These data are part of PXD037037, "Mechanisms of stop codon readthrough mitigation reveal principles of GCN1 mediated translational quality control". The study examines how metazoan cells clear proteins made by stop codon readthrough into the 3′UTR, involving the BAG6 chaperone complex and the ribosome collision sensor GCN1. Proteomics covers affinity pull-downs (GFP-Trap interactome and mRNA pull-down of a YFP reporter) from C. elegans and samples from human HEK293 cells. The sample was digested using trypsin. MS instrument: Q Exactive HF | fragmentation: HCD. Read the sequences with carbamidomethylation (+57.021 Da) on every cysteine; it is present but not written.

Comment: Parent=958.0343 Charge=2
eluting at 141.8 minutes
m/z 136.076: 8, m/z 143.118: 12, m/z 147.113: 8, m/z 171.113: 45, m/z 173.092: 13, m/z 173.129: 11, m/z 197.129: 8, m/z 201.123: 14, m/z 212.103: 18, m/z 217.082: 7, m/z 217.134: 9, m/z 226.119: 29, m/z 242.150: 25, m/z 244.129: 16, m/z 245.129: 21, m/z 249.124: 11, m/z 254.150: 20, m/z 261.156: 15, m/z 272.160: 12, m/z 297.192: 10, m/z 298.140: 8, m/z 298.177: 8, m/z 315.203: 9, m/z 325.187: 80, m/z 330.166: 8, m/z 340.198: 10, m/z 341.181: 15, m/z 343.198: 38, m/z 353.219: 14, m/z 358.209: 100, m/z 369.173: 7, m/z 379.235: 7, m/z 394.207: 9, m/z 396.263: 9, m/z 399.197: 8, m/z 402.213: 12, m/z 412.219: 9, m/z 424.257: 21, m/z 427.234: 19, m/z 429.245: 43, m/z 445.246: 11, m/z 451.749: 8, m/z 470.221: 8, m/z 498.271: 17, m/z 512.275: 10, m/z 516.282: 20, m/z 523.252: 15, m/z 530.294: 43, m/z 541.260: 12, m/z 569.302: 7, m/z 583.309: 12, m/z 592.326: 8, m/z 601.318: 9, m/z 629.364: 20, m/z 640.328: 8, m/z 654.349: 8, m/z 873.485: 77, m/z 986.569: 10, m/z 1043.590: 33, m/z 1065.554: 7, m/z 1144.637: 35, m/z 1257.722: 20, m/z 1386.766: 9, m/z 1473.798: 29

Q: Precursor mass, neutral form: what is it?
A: Applying (m/z − 1.00728) × 2 yields 1914.054 Da.

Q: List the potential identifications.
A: VAATVSELTGLPFVTAPNK (confidence 99%)

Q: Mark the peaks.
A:
143.118: a2
147.113: y1
171.113: b2
173.092: int. AT
173.129: int. TV-28
201.123: int. TV
212.103: int. PN
217.082: int. SE
217.134: int. PF-28
242.150: b3
244.129: y2-17
245.129: int. PF
254.150: int. ATV-18
261.156: y2
272.160: int. ATV
315.203: a4
325.187: b4-18
330.166: int. SEL
340.198: y3-18
341.181: y3-17
343.198: b4
358.209: y3
412.219: y4-17
424.257: b5-18
429.245: y4
445.246: int. PFVT
516.282: int. PFVTA
530.294: y5
629.364: y6
640.328: b7-18
873.485: y8
986.569: y9
1043.590: y10
1144.637: y11
1257.722: y12
1386.766: y13
1473.798: y14